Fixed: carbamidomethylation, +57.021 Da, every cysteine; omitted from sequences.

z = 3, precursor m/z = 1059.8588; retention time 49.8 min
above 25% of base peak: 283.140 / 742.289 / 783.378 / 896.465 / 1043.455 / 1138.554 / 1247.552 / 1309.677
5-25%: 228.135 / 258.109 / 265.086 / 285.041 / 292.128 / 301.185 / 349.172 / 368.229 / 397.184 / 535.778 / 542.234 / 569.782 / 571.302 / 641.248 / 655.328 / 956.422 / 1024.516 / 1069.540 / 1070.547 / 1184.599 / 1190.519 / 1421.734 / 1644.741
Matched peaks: 349.172: y3 | 641.248: y5 | 742.289: y6 | 956.422: y8 | 1043.455: y9 | 1190.519: y10 | 1247.552: y11 | 542.234: b4 | 655.328: b5 | 783.378: b6 | 896.465: b7 | 1024.516: b8 | 1138.554: b9 | 569.782: b9^2 | 1421.734: b12 | 1309.677: y24-H2O^2 | 228.135: internal NL | 258.109: internal QE | 265.086: internal TM(diox) | 283.140: internal NPA | 292.128: internal GFS | 397.184: internal NPAN
Suggested sequence: FQEHLQLQNLGINPANIGFSTLTM(diox)ESDK
Est. probability: 0.85
Also possible: none
Modifications: dioxidation on M24
Calculated mass: 3176.5448 Da
Error: +3.1 ppm
Matched intensity: 83%
Protein: Clathrin heavy chain 1 (CLTC, Q00610)
Residues: 9-36
Taxon: Homo sapiens
Observed mass: 3176.555 Da
Residues the ladder does not order: F1-H4, L10-I12, N13-I17, T21-L22, M24-E25, S26-K28

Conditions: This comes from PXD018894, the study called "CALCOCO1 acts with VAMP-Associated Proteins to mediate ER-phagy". Sample origin: Homo sapiens. Sample details: strain: Flp-In T-REx HEK293; material: cell lysate; genotype: stable expression of EGFP-CALCOCO1; treatment: bait: EGFP-CALCOCO1; extract: GFP immunoprecipitate. Peptides were generated by digestion with trypsin. Acquisition: HCD on Q Exactive.